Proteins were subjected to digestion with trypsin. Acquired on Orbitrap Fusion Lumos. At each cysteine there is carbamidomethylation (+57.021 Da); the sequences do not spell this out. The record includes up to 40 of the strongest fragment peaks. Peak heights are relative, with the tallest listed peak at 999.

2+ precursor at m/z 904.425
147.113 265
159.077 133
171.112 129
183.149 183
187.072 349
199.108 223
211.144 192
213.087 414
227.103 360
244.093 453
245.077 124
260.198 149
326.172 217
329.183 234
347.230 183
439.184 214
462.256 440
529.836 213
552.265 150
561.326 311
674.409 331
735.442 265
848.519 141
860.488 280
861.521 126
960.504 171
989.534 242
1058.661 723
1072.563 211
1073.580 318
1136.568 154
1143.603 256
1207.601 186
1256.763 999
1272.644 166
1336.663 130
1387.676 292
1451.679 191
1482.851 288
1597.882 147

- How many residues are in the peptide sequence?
  Residues: 16.

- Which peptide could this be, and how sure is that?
  GEGLDEAM(+15.99)EWLVDSLK, secure, 99%

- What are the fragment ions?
  y1 (147.113); y2 (260.198); y3 (347.230); y4 (462.256); y5 (561.326); y6 (674.409); y7 (860.488); y8 (989.534); y9 (1136.568); y10 (1207.601); y11 (1336.663); y12 (1451.679); b2 (187.072); b3 (244.093); y9-64 (1072.563); y10-64 (1143.603); y11-64 (1272.644); y12-64 (1387.676); a2 (159.077)

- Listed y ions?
  y1, y2, y3, y4, y5, y6, y7, y8, y9, y10, y11 and y12.

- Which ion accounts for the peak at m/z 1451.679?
  m/z 1451.679 is y12: the last 12 residues (DEAMEWLVDSLK), charge 1+.